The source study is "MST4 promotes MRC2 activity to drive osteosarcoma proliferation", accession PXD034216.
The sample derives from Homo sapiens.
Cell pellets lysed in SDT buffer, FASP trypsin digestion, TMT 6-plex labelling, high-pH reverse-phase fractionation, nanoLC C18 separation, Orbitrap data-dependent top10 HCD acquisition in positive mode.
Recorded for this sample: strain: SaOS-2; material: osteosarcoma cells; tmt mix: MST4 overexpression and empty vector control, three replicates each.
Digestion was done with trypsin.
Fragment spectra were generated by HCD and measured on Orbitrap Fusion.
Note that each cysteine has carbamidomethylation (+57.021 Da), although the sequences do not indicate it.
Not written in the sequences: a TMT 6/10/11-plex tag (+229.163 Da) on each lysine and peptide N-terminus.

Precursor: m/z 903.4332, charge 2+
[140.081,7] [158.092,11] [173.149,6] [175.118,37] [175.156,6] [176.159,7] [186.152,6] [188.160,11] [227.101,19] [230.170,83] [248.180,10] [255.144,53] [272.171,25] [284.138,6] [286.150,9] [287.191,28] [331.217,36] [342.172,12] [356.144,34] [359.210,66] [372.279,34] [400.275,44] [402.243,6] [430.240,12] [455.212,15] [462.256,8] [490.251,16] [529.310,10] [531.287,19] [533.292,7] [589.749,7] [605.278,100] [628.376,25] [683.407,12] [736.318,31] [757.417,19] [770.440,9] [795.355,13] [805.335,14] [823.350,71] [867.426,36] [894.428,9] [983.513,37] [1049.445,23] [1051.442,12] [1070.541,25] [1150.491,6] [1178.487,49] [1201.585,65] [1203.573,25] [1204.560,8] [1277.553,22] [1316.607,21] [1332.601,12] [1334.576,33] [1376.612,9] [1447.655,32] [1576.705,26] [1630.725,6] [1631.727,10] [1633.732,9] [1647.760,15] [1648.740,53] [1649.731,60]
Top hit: EMDMSPEEVVASPR
Estimated confidence: 0.99
PTMs: only the fixed ones
Molecular formula: C72[13C]4H125N18[15N]O27S2
Explained intensity: 65%
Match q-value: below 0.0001
Species: Homo sapiens
Annotated peaks: 158.092 (y1-NH3) | 175.118 (y1) | 227.101 (int PE) | 230.170 (intact tag) | 255.144 (y2-NH3) | 272.171 (y2) | 331.217 (a1) | 342.172 (y3-NH3) | 356.144 (int PEE) | 359.210 (b1) | 430.240 (y4) | 455.212 (int PEEV) | 462.256 (a2) | 490.251 (b2) | 529.310 (y5) | 605.278 (b3) | 628.376 (y6) | 736.318 (b4) | 757.417 (y7) | 795.355 (a5) | 805.335 (b5-H2O) | 823.350 (b5) | 894.428 (prec-H2O 2+) | 983.513 (y9) | 1049.445 (b7) | 1070.541 (y10) | 1150.491 (a8) | 1178.487 (b8) | 1201.585 (y11) | 1277.553 (b9) | 1316.607 (y12) | 1376.612 (b10) | 1447.655 (b11)